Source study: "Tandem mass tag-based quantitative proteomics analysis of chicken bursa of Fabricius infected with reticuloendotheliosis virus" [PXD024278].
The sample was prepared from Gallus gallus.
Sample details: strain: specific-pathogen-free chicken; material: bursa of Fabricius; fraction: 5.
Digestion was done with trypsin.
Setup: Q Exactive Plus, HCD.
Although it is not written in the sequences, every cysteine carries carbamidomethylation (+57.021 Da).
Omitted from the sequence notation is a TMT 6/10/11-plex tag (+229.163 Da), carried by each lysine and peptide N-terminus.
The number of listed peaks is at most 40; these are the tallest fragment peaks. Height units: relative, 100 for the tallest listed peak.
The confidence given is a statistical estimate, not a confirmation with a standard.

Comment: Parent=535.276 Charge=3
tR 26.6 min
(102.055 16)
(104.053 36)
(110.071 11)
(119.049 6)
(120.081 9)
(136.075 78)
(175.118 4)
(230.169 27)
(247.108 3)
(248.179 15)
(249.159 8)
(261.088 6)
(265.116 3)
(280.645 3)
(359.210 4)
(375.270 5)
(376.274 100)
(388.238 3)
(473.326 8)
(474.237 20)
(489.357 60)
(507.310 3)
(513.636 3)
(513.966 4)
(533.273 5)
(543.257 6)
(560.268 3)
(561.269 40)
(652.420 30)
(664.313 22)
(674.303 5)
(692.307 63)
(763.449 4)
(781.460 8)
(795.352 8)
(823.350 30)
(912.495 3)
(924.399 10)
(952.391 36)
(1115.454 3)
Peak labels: y1 at 376.27, y2 at 489.36, y3 at 652.42, y4 at 781.46, y5 at 912.50, b1 at 359.21, b2 at 474.24, b3 at 561.27, b4 at 692.31, b5 at 823.35, b6 at 952.39, b7 at 1115.45, y4-H2O at 763.45, b3-H2O at 543.26, b4-H2O at 674.30, a3 at 533.27, a4 at 664.31, a5 at 795.35, a6 at 924.40, int ME at 261.09, imm E at 102.06, imm M at 104.05, imm Y at 136.08, cleaved tag at 230.17
Leading candidate: EDSMMEYLK, very high, 99%
Modifications: only the fixed ones